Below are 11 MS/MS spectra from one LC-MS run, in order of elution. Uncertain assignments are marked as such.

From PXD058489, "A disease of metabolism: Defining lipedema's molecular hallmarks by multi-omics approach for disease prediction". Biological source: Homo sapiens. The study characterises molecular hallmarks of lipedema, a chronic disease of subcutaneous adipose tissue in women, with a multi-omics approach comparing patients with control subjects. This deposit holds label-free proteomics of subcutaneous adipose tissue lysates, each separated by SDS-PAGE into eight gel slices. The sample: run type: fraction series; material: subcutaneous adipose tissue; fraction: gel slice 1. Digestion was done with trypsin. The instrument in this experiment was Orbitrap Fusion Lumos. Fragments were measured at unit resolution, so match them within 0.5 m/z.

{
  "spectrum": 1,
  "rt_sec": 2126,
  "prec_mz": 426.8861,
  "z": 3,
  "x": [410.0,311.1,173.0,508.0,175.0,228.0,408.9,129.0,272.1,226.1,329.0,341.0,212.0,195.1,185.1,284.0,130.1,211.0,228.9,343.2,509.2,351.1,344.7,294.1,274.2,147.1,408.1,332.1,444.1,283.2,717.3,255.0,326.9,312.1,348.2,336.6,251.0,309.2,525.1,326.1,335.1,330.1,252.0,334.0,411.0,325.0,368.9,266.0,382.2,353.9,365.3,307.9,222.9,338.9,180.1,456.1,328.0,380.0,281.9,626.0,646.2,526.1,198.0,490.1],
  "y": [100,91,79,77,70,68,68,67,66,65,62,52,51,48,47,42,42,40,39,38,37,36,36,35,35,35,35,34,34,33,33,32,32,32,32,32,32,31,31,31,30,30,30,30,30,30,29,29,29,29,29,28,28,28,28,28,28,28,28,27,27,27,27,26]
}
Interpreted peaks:
147.1	y1 +K
490.1	y4 +VED
311.1	y5 2+ +M
368.9	y6 2+ +D
272.1	b5 2+
Candidate peptides:
#1 QVKVSDMVEDK selected as M+1 | probable, 95%
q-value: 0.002
Protein: Neurobeachin-like protein 1 (NBEAL1, Q6ZS30)

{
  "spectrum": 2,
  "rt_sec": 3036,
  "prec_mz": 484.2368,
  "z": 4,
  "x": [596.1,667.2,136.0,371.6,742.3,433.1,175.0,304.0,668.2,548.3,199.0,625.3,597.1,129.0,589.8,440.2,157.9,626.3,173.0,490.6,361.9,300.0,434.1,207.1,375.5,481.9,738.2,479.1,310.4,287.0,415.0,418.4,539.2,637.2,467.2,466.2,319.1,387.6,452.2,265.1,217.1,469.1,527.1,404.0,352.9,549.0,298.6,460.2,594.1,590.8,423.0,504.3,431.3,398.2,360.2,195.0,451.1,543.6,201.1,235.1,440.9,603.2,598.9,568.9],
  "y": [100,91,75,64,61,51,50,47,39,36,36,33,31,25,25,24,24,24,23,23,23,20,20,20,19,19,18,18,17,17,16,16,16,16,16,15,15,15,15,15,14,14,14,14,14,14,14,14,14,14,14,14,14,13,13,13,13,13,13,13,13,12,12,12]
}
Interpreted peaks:
175.0	y1 +R
304.0	y2 +E
433.1	y3 +E
596.1	y4 +Y
667.2	y5 +A
738.2	y6 +A
300.0	b2 +KK[Carbamyl]
637.2	b5 +HEA
319.1	b5 2+
440.2	b7 2+ +IE
490.6	b8 2+ +T
548.3	b9 2+ +D
598.9	b10 2+ +T
157.9	y1-NH3
287.0	y2-NH3
625.3	b11-H2O 2+
742.3	b13-H2O 2+
136.0	immonium Y
434.1	y3 isotope
597.1	y4 isotope
668.2	y5 isotope
Candidate peptides:
#1 KK[Carbamyl]HEAIETDTAAYEER | likely, 65%
#2 K[Carbamyl]KHEAIETDTAAYEER | unlikely, 20%
#3 something unlisted | unlikely, 15%
The doubt is over which residue is modified.
Protein: Spectrin beta chain, erythrocytic (SPTB, P11277)

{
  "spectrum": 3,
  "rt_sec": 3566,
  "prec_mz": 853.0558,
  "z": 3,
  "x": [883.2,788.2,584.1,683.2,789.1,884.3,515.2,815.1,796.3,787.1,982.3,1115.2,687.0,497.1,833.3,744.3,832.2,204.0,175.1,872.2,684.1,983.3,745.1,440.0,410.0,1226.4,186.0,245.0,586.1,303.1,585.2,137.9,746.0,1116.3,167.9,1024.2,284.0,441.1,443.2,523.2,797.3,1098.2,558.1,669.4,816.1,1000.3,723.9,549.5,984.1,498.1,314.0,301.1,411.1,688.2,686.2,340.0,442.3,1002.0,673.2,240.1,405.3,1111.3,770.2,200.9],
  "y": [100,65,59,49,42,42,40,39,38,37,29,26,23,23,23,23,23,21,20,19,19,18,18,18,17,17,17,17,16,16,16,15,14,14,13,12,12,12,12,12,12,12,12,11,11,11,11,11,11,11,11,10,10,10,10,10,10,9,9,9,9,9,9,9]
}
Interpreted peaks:
175.1	y1 +R
303.1	y2 +Q
440.0	y3 +H
497.1	y4 +G
584.1	y5 +S
683.2	y6 +V
796.3	y7 +L
883.2	y8 +S
1111.3	y10 +EV
1226.4	y11 +N[Deamidated]
515.2	b4
586.1	b5 +A
687.0	b6 +T
744.3	b7 +G
815.1	b8 +A
1000.3	b10 +GQ
1115.2	b11 +D
723.9	b14 2+ +SEN[Deamidated]
788.2	b15 2+ +E
1098.2	b11-NH3
558.1	b11 2+ or a5
982.3	y9 or b10-H2O
498.1	y4 isotope
585.2	y5 isotope
684.1	y6 isotope
797.3	y7 isotope
816.1	b8 isotope
884.3	y8 isotope
1116.3	b11 isotope
Candidate peptides:
#1 RQDDATGAGQDSEN[Deamidated]EVSLVSGHQR | probable, 95%
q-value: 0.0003
Protein: Ankyrin-1 (ANK1, P16157)

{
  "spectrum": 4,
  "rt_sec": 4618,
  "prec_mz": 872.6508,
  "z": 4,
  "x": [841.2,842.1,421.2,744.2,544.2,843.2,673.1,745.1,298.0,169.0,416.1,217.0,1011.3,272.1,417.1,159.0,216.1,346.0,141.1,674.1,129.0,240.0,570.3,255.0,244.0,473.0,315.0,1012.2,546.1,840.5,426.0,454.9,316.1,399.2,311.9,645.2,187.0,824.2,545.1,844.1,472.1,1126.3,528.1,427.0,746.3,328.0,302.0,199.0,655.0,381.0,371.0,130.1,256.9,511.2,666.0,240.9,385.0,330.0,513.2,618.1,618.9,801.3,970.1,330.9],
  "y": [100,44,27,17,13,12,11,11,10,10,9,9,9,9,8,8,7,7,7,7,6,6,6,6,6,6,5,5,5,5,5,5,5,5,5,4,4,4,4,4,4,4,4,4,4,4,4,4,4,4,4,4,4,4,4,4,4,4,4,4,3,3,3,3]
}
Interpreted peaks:
272.1	y2 +PR
416.1	y4 +GS
544.2	y5 +Q
673.1	y6 +E
744.2	y7 +A
841.2	y8 +P
421.2	y8 2+
1011.3	y10 +GL
187.0	b2 +VS
645.2	b6
255.0	y2-NH3
169.0	b2-H2O
298.0	b3-H2O
159.0	immonium W
545.1	y5 isotope
745.1	y7 isotope
842.1	y8 isotope
1012.2	y10 isotope
Candidate peptides:
#1 VSEEAESQQQWDTSKGEQVSQN[Deamidated]GLPAEQGSPR | likely, 80%
#2 something unlisted | unlikely, 20%

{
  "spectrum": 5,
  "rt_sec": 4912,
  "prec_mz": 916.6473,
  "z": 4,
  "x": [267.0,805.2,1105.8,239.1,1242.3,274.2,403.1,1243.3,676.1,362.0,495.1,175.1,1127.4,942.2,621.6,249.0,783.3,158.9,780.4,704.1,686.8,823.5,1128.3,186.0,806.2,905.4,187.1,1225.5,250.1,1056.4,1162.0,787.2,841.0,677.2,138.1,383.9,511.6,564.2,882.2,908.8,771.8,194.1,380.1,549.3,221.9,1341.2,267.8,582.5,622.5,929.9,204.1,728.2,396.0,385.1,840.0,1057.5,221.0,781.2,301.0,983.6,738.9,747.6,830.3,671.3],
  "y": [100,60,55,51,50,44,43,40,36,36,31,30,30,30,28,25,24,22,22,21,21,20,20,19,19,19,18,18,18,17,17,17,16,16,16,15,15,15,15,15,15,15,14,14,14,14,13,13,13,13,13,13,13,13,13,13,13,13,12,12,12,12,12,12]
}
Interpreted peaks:
175.1	y1 +R
274.2	y2 +V
403.1	y3 +E
676.1	y6 +ASD
805.2	y7 +E
942.2	y8 +H
1056.4	y9 +N
1127.4	y10 +A
1242.3	y11 +N[Deamidated]
621.6	y11 2+
671.3	y12 2+ +V
267.0	b2 +HE
380.1	b3 +I
495.1	b4 +D
1105.8	b19 2+
1162.0	b20 2+ +L
787.2	y7-H2O
249.0	b2-H2O
362.0	b3-H2O
239.1	a2
564.2	y10 2+ or b5-H2O
677.2	y6 isotope
806.2	y7 isotope
1057.5	y9 isotope
1128.3	y10 isotope
1243.3	y11 isotope
Candidate peptides:
#1 HEIDSYDDRFQSADETGQDLVN[Deamidated]ANHEASDEVR | possible, 55%
#2 HEIDSYDDRFQSADETGQDLVNAN[Deamidated]HEASDEVR | possible, 40%
The doubt is over which residue is modified.
Protein: Spectrin alpha chain, erythrocytic 1 (SPTA1, P02549)

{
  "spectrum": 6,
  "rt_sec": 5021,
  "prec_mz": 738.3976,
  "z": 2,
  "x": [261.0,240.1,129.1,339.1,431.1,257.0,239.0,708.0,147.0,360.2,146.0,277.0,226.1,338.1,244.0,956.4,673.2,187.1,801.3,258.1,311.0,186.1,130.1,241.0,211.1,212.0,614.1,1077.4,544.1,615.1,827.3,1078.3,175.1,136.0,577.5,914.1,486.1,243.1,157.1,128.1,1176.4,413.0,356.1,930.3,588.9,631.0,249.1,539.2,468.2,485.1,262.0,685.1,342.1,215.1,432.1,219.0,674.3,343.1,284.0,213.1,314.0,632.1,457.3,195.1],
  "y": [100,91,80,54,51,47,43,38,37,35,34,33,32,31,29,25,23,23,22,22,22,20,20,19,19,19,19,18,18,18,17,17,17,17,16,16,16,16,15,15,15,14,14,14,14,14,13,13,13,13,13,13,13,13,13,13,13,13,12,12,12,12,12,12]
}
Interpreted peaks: no ion series assigned
Candidate peptides: no reliable match

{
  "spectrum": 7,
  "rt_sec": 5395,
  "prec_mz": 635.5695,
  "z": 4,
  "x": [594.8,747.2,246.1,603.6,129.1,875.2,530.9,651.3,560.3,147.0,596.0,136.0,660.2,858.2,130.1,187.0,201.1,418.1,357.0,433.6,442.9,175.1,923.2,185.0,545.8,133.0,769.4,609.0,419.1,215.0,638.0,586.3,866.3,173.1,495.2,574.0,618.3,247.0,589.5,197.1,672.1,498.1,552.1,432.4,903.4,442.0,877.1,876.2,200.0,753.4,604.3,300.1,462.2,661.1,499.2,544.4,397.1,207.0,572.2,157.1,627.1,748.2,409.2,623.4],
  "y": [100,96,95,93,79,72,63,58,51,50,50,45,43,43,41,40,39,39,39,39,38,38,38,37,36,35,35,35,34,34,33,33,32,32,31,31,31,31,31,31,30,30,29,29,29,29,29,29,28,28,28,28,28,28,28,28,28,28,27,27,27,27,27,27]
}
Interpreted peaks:
175.1	y1 +R
246.1	y2 +A
418.1	y4 +GD
530.9	y5 +I
660.2	y6 +E
747.2	y7 +S
875.2	y8 +Q
552.1	b5
923.2	b9
462.2	b9 2+
560.3	b11 2+ +PV
603.6	b12 2+ +S
157.1	y1-H2O
651.3	b6 or b13-H2O 2+
748.2	y7 isotope
876.2	y8 isotope
Candidate peptides:
#1 KN[Deamidated]GNHVANSPVSIM[Oxidation]VVQSEIGDAR | likely, 70%
#2 KNGN[Deamidated]HVANSPVSIM[Oxidation]VVQSEIGDAR | unlikely, 25%
The doubt is over which residue is modified.
Protein: Filamin-B (FLNB, O75369)

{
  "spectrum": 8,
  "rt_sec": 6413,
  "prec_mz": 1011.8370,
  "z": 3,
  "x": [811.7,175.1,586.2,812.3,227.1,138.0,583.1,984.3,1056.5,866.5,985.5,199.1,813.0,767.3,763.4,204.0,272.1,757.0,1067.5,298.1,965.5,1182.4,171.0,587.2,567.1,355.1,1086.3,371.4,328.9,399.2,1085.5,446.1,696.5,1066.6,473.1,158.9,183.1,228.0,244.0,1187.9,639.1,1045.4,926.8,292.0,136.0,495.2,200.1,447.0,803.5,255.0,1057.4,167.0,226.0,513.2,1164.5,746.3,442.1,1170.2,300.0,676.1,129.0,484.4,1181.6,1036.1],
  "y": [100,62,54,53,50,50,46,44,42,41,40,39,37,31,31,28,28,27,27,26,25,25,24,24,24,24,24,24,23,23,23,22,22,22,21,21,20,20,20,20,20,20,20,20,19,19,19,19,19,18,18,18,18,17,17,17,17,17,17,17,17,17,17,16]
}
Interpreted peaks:
175.1	y1 +R
272.1	y2 +P
442.1	y4 +LG
171.0	b2 +GL
300.0	b3 +E
639.1	b7
811.7	b18 2+
813.0	b27 3+
984.3	y10-H2O
Candidate peptides:
#1 GLEGPKGEVGAPGSKGEAGPTGPMGAM[Oxidation]GPLGPR selected as M+1 | unlikely, 15%
#2 GLEGPKGEVGAPGSKGEAGPTGPM[Oxidation]GAMGPLGPR selected as M+1 | unlikely, 10%
#3 LIDMSAQIAEGMAYIERMNSIHRDLR | unlikely, 5%
#4 something unlisted | likely, 70%

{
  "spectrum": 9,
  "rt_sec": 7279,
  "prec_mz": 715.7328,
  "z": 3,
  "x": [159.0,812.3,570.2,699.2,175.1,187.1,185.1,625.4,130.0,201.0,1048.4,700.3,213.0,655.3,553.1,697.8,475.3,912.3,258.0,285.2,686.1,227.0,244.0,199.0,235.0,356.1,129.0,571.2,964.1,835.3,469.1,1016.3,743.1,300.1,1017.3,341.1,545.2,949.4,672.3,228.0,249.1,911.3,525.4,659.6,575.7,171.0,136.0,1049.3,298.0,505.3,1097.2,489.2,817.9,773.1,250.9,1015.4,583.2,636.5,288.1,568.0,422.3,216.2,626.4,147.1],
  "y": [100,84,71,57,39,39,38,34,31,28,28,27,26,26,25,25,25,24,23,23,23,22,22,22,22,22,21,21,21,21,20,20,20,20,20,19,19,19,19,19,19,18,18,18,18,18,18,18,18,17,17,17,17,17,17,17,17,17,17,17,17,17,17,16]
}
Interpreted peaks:
175.1	y1 +R
288.1	y2 +L
570.2	y5 +PQG
699.2	y6 +E
812.3	y7 +I
911.3	y8 +V
185.1	b2 +LA
356.1	b3 +K[Carbamyl]
949.4	b8
475.3	b8 2+
1048.4	b9 +V
553.1	y5-NH3
159.0	immonium W
571.2	y5 isotope
700.3	y6 isotope
1049.3	b9 isotope
Candidate peptides:
#1 LAK[Carbamyl]HLEVDVWVIEPQGLR | likely, 80%
#2 something unlisted | unlikely, 20%

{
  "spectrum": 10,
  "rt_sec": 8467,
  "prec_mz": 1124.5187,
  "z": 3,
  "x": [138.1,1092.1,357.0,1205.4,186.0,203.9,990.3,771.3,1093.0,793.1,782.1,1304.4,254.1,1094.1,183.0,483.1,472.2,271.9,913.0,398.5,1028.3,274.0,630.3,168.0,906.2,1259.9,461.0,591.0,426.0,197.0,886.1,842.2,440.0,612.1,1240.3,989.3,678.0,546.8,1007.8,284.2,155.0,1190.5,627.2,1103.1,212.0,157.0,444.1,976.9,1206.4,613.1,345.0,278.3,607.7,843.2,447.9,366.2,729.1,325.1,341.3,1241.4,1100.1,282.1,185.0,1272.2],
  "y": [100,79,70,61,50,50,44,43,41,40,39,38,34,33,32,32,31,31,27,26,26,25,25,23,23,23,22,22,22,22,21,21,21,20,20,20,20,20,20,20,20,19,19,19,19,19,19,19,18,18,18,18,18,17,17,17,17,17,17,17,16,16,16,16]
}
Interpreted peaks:
357.0	y3 +PLK
472.2	y4 +D
771.3	y7 +GQN
842.2	y8 +A
989.3	y9 +F
282.1	b4 2+
678.0	b5 +D
793.1	b6 +D
906.2	b7 +L
546.8	b9 2+ +AD
1205.4	b10 +L
1304.4	b11 +V
1206.4	b10 isotope
Candidate peptides:
#1 M[Oxidation]YHDDDLADLVFPSSATADTSIFAGQNDPLK selected as M+1 | likely, 80%
#2 something unlisted | unlikely, 20%

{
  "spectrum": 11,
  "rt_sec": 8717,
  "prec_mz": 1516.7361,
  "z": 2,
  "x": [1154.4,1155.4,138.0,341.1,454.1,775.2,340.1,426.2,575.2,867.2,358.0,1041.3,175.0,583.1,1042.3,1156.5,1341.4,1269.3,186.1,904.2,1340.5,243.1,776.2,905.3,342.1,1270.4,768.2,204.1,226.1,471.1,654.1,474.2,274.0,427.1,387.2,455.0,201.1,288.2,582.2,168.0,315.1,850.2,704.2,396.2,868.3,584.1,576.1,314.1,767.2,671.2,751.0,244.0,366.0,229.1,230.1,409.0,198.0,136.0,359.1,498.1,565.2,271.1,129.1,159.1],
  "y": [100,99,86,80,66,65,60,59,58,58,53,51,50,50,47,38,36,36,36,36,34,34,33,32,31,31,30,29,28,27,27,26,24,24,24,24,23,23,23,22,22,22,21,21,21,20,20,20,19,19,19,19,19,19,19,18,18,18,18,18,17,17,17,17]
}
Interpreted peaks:
175.0	y1 +R
288.2	y2 +I
474.2	y3 +W
575.2	y4 +T
704.2	y5 +E
775.2	y6 +A
904.2	y7 +E
1041.3	y8 +H
1154.4	y9 +L
1340.5	y11 +AD
243.1	b2 +QN
358.0	b3 +D
471.1	b4 +L
671.2	b6 +EA
271.1	y2-NH3
226.1	b2-NH3
340.1	b3-H2O
582.2	b5-H2O
583.1	b5-NH3
654.1	b6-NH3
767.2	b7-H2O
768.2	b7-NH3
867.2	b8-NH3
1269.3	y10 or b11-H2O
136.0	immonium Y
159.1	immonium W
359.1	b3 isotope
576.1	y4 isotope
584.1	b5-NH3 isotope
776.2	y6 isotope
868.3	b8-NH3 isotope
Candidate peptides:
#1 QNDLEANVQFQQYLADLHEAETWIR selected as M+1 | confident, 98%
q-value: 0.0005
Protein: Spectrin alpha chain, erythrocytic 1 (SPTA1, P02549)